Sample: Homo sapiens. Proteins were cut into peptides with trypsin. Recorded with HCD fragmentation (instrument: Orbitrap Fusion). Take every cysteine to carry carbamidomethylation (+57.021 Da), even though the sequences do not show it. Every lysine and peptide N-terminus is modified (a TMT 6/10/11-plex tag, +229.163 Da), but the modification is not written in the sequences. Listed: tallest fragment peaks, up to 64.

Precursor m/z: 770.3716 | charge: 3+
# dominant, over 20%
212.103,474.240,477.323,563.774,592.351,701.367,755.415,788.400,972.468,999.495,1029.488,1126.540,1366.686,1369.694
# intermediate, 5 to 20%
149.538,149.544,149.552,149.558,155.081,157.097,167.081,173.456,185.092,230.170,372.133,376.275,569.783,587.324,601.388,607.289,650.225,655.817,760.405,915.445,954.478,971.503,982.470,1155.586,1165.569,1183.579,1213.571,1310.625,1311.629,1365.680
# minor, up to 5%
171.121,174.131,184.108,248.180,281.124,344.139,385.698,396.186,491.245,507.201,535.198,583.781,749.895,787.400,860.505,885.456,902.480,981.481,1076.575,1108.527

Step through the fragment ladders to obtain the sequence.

With a charge of 3+, the precursor at m/z 770.3716 amounts to 2308.093 Da as a neutral molecule.

Reading the y ions from the C-terminus, with water plus a proton (19.018) as the start:
y1 376.275: +357.257 = K(+229.16)
y2 477.323: +101.048 = T
y3 592.351: +115.028 = D
y4 755.415: +163.064 = Y
y5 915.445: +160.030 = C(+57.02)
y6 972.468: +57.023 = G
y7 1029.488: +57.020 = G
y8 1126.540: +97.052 = P
y9 1213.571: +87.031 = S
y10 1310.625: +97.054 = P
Gap between the last y ion and the whole peptide (MH+): 998.48 = residues left unassigned

b series, N-terminal residue first, counted from a proton (1.007):
b2 474.240: +473.233 = possibly D + E, or M(+15.99) + P, after taking off the terminal +229.16 (order not shown)
b3 587.324: +113.084 = L/I
b4 701.367: +114.043 = N
b5 788.400: +87.033 = S
b6 885.456: +97.056 = P
b7 999.495: +114.039 = N
b9 1183.579: +184.084 = possibly P + S (order not shown)

That gives {473.233}LNSPNPSPGGCYDTK; these steps do not settle the rest. L is written for L/I.

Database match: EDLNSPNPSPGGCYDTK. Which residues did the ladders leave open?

473.233 Da is (tmt)-ED, whose residues add up to 473.232.
The peptide's calculated mass is 2308.105 Da.

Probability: 90%
Assigned peaks: [(155.081, "int. PG"), (157.097, "int. SP-28"), (167.081, "int. SP-18"), (184.108, "int. PN-28"), (185.092, "int. SP"), (212.103, "int. PN"), (230.170, "intact tag"), (372.133, "int. PGGC"), (376.275, "y1"), (396.186, "int. SPNP"), (474.240, "b2"), (477.323, "y2"), (535.198, "int. PGGCY"), (563.774, "y8^2+"), (587.324, "b3"), (592.351, "y3"), (607.289, "y9^2+"), (650.225, "int. PGGCYD"), (655.817, "y10^2+"), (701.367, "b4"), (755.415, "y4"), (760.405, "a5"), (788.400, "b5"), (885.456, "b6"), (915.445, "y5"), (971.503, "a7"), (972.468, "y6"), (981.481, "b7-18"), (982.470, "b7-17"), (999.495, "b7"), (1029.488, "y7"), (1108.527, "y8-18"), (1126.540, "y8"), (1155.586, "a9"), (1165.569, "b9-18"), (1183.579, "b9"), (1213.571, "y9"), (1310.625, "y10"), (1311.629, "y10 isotope")]